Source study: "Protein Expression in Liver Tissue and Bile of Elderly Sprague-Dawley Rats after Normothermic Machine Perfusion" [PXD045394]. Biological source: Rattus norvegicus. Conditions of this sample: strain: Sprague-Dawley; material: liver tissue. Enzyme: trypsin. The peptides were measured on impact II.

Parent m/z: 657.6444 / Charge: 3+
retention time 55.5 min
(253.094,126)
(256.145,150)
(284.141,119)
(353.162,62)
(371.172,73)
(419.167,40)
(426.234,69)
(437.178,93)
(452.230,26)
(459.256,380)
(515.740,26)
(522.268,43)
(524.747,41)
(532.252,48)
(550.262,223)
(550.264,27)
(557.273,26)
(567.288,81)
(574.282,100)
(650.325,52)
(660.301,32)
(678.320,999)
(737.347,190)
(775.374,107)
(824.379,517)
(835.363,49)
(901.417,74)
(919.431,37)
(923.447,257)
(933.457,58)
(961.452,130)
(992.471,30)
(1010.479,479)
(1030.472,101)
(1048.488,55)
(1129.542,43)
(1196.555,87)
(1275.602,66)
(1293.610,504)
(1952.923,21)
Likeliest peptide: HDPSLQPWSVSYDPGSAK (very high, 99%)
Calculated mass: 1969.9170 Da
Bonds covered: 11 of 17
Neutral mass: 1969.911 Da
Residues the ladder does not order: H1-D2, P3-S4, P14-K18
Interpreted peaks: 678.32 is b6, 824.38 is y8, 1293.61 is y12, 1010.48 is y10, 459.26 is y5, 923.45 is y9, 550.26 is b5, 737.35 is y7, 256.15 is internal PW-CO, 961.45 is b8, 253.09 is b2, 284.14 is internal PW, 775.37 is b7, 1030.47 is b9-H2O, 574.28 is y6, 437.18 is b4, 1196.56 is y11, 371.17 is internal PWS, 426.23 is internal PSLQ, 1275.60 is y12-H2O, 353.16 is internal PWS-H2O, 933.46 is a8, 1048.49 is b9, 650.33 is a6, 532.25 is b5-H2O, 522.27 is a5, 1129.54 is b10-H2O, 524.75 is b9^2, 419.17 is b4-H2O, 992.47 is y10-H2O, 515.74 is b9-H2O^2, 557.27 is internal PWSVS